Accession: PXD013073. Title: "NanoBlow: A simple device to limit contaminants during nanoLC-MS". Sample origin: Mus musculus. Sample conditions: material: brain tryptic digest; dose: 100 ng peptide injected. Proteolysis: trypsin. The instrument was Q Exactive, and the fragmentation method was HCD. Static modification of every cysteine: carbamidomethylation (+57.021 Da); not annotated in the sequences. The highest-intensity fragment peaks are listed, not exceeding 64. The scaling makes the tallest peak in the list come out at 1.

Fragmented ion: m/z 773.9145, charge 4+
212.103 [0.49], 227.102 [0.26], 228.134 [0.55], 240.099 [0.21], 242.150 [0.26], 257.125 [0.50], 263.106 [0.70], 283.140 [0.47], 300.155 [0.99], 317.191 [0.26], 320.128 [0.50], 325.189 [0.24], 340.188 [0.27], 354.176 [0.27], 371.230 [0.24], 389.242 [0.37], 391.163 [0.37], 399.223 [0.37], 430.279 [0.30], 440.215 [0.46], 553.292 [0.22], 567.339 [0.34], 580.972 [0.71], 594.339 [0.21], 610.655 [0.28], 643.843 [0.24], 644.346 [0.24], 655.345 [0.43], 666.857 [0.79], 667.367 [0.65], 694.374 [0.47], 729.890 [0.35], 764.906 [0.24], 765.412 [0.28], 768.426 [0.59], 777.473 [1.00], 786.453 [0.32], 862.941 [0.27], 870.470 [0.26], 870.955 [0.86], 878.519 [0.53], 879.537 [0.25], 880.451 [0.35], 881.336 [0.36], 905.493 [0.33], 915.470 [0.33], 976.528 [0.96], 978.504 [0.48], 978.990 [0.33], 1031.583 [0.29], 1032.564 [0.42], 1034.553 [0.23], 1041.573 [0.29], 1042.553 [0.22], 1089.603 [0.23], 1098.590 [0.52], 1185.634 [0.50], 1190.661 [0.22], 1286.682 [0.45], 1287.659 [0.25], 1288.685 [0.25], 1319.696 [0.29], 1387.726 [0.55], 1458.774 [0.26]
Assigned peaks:
internal PN	212.103
internal VQ	228.134
internal QL	242.150
internal QQ	257.125
internal PNA	283.140
b_3	300.155
y_3	317.191
internal PNAA	354.176
a_4	371.230
y_7 2+	389.242
b_4	399.223
y_4	430.279
y_5	567.339
y_17 3+	580.972
y_12 2+	643.843
y_12 2+ 13C	644.346
b_6	655.345
y_13 2+	694.374
y_14 2+	729.890
y_15 2+	765.412
b_7	768.426
y_7	777.473
y_17 2+	870.955
y_8	878.519
y_20 2+	978.504
y_9	1041.573
y_10	1098.590
y_11	1185.634
y_12	1286.682
y_13	1387.726
y_14	1458.774
Top candidate: ADIVQQLLQQGASPNAATTSGYTPLHLAAR (0.99)
Formula: C134H218N40O44
Mass error: +7.7 ppm
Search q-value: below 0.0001
Taxon: Mus musculus
Precursor neutral mass: 3091.629 Da